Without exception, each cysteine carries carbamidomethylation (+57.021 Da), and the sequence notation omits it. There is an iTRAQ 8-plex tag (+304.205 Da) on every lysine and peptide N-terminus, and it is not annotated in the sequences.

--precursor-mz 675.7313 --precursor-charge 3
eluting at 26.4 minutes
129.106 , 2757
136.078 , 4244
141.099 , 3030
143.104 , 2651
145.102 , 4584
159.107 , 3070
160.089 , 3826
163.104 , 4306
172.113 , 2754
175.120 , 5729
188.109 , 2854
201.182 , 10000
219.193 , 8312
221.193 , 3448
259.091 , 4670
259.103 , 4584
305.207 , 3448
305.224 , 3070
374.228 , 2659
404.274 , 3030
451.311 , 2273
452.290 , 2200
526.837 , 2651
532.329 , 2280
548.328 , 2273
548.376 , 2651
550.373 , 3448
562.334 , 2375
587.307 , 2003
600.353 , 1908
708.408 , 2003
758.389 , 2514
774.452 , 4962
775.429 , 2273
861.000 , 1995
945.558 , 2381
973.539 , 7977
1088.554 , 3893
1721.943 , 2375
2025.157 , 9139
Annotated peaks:
* 175.120 = y1
* 526.837 = b4 2+
* 774.452 = y6
* 861.000 = b10-NH3 2+
* 973.539 = y8
* 1088.554 = y9
Putative peptide: SKLDAQPELFIR
How sure: 90%
Modifications: only the fixed ones
Elemental formula: C78[13C]14H153N23[15N]2O25
Calculated monoisotopic mass: 2024.1880 Da
Mass error: -7.9 ppm
Share of listed intensity explained: 19%
Backbone bonds with an ion: 4 of 11
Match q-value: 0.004
Neutral mass: 2024.172 Da
Order not shown by the fragments: S1-L3, A5-Q6, P7-I11

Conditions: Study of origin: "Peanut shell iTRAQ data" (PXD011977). The sample under study is from Arachis hypogaea. Experimental condition: run type: fraction series; material: shell; extract: high-pH reversed-phase peptide fraction; itraq channels: mixed treatment conditions. Digested with trypsin. Recorded on TripleTOF 5600.